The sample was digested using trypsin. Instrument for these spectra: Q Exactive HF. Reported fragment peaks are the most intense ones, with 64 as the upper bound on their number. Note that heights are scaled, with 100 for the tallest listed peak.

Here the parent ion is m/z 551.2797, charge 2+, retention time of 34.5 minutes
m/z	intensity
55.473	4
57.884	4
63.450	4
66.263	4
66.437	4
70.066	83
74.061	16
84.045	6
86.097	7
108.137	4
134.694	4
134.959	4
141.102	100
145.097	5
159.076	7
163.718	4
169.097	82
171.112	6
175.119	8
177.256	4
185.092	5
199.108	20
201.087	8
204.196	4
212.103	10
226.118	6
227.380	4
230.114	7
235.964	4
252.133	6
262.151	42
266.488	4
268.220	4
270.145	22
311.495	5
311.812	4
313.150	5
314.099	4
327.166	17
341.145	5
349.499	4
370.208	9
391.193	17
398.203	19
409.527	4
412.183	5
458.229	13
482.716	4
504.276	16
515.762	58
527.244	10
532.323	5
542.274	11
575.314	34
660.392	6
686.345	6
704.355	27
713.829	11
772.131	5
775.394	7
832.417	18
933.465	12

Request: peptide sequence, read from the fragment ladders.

At charge 2+, a precursor m/z of 551.2797 gives a neutral mass of 1100.545 Da.

Here is the y series, read from the C-terminus and starting from water plus a proton (19.018):
y1 175.119: +156.101 = R
y2 262.151: +87.032 = S
y3 391.193: +129.042 = E
y4 504.276: +113.083 = L/I
y5 575.314: +71.038 = A
y6 704.355: +129.041 = E
y7 775.394: +71.039 = A
y8 832.417: +57.023 = G
y9 933.465: +101.048 = T
Step from the final y ion to the whole peptide (MH+): 168.09 = tentatively A + P, order unknown

Start at 1.007 (a proton) and follow the b series from the N-terminus:
b2 169.097: +168.090 = tentatively A + P, order unknown
b3 270.145: +101.048 = T
b4 327.166: +57.021 = G
b5 398.203: +71.037 = A
b6 527.244: +129.041 = E

Result: [gap 168.090]TGAEALESR, incomplete where a mass is shown. Any L could be I.

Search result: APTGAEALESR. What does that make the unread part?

168.090: AP, 168.090 by calculation
Total: 1100.546 Da calculated, 1100.545 Da from the precursor.

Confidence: 99%
Peak assignments:
141.102,a2
70.066,imm P
169.097,b2
515.762,y10^2
262.151,y2
575.314,y5
704.355,y6
270.145,b3
199.108,internal PT
398.203,b5
832.417,y8
327.166,b4
391.193,y3
504.276,y4
74.061,imm T
458.229,y9-H2O^2
933.465,y9
542.274,prec-H2O^2
527.244,b6
212.103,internal TGA-H2O
370.208,a5
175.119,y1
201.087,internal AE
230.114,internal TGA
775.394,y7
86.097,imm L/I
159.076,internal TG
686.345,y6-H2O
84.045,imm E-H2O
171.112,internal PT-CO
252.133,b3-H2O